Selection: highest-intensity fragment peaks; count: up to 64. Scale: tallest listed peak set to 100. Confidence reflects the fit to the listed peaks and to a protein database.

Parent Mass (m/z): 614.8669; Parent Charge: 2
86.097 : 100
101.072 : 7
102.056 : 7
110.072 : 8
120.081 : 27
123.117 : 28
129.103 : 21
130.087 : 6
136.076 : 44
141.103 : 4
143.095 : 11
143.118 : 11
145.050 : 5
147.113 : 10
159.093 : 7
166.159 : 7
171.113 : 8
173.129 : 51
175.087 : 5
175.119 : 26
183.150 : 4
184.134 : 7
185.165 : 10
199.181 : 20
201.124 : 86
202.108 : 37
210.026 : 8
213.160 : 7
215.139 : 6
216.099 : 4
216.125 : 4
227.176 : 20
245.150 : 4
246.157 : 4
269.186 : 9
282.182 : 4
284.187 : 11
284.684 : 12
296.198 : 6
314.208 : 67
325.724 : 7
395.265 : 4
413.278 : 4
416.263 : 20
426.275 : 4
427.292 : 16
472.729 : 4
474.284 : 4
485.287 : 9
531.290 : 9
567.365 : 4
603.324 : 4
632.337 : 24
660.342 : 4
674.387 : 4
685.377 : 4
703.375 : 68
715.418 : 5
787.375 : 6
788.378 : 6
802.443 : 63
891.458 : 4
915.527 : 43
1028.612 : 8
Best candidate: SLILVATDVAAR, confident
Modified residues: none
Precursor mass error: +0.5 ppm
Bond coverage: 9 of 11
Source protein: RNA helicase (Esi_0007_0206, D8LRW1)
Assigned peaks: imm(L/I) at 86.097; int VA-CO at 143.118; int VA at 171.113; a2 at 173.129; y1 at 175.119; int LV-CO at 185.165; int LI-CO at 199.181; b2 at 201.124; int LV at 213.160; int LI at 227.176; y2 at 246.157; b3-H2O at 296.198; b3 at 314.208; y4 at 416.263; b4 at 427.292; y5 at 531.290; y6 at 632.337; y7 at 703.375; y8 at 802.443; y9 at 915.527; y10 at 1028.612

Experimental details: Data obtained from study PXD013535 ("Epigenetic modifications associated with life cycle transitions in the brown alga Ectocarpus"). The material is from Ectocarpus siliculosus. Histones acid-extracted from isolated nuclei, TCA-precipitated, separated on 14% SDS-PAGE; bands excised and digested with trypsin/LysC (or chymotrypsin, ArgC, elastase); nanoLC-MS/MS on Q Exactive HF-X or TripleTOF 6600, Mascot search. Recorded for this sample: strain: Ec32; material: histones from isolated nuclei; extract: acid-extracted histones, SDS-PAGE gel band, protease digest. The digest was prepared with trypsin. Tandem mass spectra were obtained on Q Exactive HF-X by means of HCD fragmentation.